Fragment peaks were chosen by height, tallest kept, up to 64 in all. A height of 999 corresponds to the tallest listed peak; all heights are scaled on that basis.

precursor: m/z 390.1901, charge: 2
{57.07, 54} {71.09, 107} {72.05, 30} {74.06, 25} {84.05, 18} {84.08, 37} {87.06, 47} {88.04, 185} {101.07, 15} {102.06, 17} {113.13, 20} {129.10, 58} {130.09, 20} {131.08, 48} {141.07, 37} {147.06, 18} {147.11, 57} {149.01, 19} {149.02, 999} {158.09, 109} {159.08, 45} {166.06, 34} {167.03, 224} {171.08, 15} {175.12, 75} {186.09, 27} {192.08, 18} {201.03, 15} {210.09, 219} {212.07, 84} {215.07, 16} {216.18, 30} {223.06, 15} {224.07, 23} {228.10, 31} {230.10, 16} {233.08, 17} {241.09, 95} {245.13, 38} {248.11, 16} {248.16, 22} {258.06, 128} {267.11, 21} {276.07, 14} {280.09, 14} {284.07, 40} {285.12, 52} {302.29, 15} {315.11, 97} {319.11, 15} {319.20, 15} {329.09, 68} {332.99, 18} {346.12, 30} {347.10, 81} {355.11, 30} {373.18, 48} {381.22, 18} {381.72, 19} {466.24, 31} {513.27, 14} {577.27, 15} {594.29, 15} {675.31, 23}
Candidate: NAQM(ox)ATK
P(correct): 90%
Mass error: +1.7 ppm
Backbone bonds with an ion: 5 of 6
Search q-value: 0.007
Stretches of unproven order: N1-A2
Peaks accounted for:
74.06	immonium T
84.05	immonium Q-NH3
84.08	immonium K-NH3
87.06	a1+
101.07	immonium Q
129.10	y1-H2O+
130.09	y1-NH3+
147.11	y1+
158.09	a2+
186.09	b2+
248.16	y2+
319.20	y3+
466.24	y4+
577.27	y5-NH3+
594.29	y5+

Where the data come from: The proteins underwent trypsin digestion. Instrument: Q Exactive HF-X (fragmentation by HCD).